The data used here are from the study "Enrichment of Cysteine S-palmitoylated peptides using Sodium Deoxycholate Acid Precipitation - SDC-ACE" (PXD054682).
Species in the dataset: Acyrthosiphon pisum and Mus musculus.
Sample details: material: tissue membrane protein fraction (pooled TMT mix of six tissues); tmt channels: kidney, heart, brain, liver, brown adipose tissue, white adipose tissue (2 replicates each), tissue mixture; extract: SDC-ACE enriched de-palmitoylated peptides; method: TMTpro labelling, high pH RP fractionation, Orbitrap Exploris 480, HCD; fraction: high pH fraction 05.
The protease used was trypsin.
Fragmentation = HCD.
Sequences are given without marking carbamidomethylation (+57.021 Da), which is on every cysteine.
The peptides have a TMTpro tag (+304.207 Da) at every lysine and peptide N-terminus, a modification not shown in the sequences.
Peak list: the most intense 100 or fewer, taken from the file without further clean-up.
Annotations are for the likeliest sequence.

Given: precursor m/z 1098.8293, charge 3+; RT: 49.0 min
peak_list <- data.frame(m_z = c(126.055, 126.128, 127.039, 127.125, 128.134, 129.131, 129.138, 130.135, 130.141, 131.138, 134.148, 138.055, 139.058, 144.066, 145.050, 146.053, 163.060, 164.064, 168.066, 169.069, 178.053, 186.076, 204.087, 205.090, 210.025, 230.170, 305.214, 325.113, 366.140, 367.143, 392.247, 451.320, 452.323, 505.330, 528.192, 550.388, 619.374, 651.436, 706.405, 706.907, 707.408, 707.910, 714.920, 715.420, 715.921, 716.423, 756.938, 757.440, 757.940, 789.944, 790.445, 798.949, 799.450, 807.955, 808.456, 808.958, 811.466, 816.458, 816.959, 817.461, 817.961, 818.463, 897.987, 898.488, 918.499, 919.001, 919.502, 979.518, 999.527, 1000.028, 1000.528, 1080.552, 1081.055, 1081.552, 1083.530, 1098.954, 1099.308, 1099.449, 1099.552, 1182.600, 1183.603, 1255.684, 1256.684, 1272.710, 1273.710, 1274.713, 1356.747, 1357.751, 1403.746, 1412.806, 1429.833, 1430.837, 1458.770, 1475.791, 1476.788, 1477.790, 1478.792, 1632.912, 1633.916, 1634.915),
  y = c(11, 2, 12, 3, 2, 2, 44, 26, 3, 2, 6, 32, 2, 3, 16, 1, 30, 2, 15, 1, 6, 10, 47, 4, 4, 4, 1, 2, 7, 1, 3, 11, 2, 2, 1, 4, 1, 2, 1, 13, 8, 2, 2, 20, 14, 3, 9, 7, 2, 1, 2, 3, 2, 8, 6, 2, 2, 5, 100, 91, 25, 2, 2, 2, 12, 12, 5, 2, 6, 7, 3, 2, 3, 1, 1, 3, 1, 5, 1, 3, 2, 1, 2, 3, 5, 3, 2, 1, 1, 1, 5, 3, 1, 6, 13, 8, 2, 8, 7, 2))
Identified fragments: 451.32 -> y1 +K | 550.39 -> y2 +V | 651.44 -> y3 +T | 811.47 -> y4 +C | 392.25 -> b1 +S | 505.33 -> b2 +L | 619.37 -> b3 +N | 979.52 -> b6 +CTV | 138.06 -> ox HexNAc fragment | 144.07 -> ox HexNAc fragment | 168.07 -> ox HexNAc-2H2O | 186.08 -> ox HexNAc-H2O | 204.09 -> ox HexNAc | 366.14 -> ox HexHexNAc | 528.19 -> ox Hex2HexNAc | 715.42 -> Y0 2+ | 816.96 -> Y1 2+ | 918.50 -> Y2 2+ | 999.53 -> Y3 2+ | 1080.55 -> Y4 2+ | 1429.83 -> Y0 | 1632.91 -> Y1 | 305.21 -> whole tag | 126.13 -> reporter | 127.13 -> reporter | 128.13 -> reporter | 129.13 -> reporter | 129.14 -> reporter | 130.14 -> reporter | 130.14 -> reporter | 131.14 -> reporter | 134.15 -> reporter | 139.06 -> ox HexNAc fragment isotope | 169.07 -> ox HexNAc-2H2O isotope | 205.09 -> ox HexNAc isotope | 367.14 -> ox HexHexNAc isotope | 452.32 -> y1 isotope | 715.92 -> Y0 2+ isotope | 716.42 -> Y0 2+ 2nd isotope | 817.46 -> Y1 2+ isotope | 817.96 -> Y1 2+ 2nd isotope | 818.46 -> Y1 2+ 3rd isotope | 919.00 -> Y2 2+ isotope | 919.50 -> Y2 2+ 2nd isotope | 1000.03 -> Y3 2+ isotope | 1000.53 -> Y3 2+ 2nd isotope | 1081.06 -> Y4 2+ isotope | 1081.55 -> Y4 2+ 2nd isotope | 1430.84 -> Y0 isotope | 1633.92 -> Y1 isotope | 1634.92 -> Y1 2nd isotope
Assignment: SLN[+1864.6342]CTVK
How sure: 90%
Calculated mass: 3293.4597 Da
Precursor error: +1.9 ppm
Share of listed intensity explained: 71%
Bond coverage: 6 of 6
Observed mass: 3293.466 Da
Stretches of unproven order: none